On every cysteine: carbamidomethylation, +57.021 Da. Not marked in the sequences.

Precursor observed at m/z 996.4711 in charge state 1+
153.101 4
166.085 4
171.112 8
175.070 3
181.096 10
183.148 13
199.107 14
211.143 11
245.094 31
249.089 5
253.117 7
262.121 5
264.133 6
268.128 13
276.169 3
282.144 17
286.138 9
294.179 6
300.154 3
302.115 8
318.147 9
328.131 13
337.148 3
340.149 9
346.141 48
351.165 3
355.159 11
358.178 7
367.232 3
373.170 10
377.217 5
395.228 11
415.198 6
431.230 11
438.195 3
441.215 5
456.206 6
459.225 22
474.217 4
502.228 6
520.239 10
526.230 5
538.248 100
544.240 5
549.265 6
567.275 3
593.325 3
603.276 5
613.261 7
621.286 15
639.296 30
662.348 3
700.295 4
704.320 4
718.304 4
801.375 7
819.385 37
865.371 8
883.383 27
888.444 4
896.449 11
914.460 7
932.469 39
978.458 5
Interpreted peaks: 166.085 = y1 +F | 253.117 = y2 +S | 340.149 = y3 +S | 538.248 = y5 +PT | 639.296 = y6 +T | 883.383 = y8 +PM[+15.9949] | 211.143 = b2 +IP | 358.178 = b3 +M[+15.9949] | 459.225 = b4 +T | 520.239 = y5-H2O | 621.286 = y6-H2O | 819.385 = y8-CH4SO | 865.371 = y8-H2O | 294.179 = b3-CH4SO | 395.228 = b4-CH4SO | 441.215 = b4-H2O | 593.325 = b6-CH4SO | 183.148 = a2 | 431.230 = a4 | 932.469 = prec-CH4SO | 978.458 = prec-H2O | 268.128 = internal PTS-H2O | 282.144 = internal TPT-H2O | 286.138 = internal PTS | 300.154 = internal TPT | 328.131 = internal PM[+15.9949]T-H2O | 346.141 = internal PM[+15.9949]T | 373.170 = internal PTSS | 544.240 = internal PM[+15.9949]TPT
Top hit: IPM[+15.9949]TPTSSF
Match confidence: 99%
PTMs: oxidation on M3
Mass error: +0.4 ppm
Explained intensity: 69%
Backbone bonds with an ion: 7 of 8
Observed mass: 995.464 Da
Order not fixed by the main ion series: P5-T6

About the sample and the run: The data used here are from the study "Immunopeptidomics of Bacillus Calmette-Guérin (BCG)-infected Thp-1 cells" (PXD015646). The experiment did not involve protease digestion of the sample. The measurements were made on Orbitrap Fusion Lumos.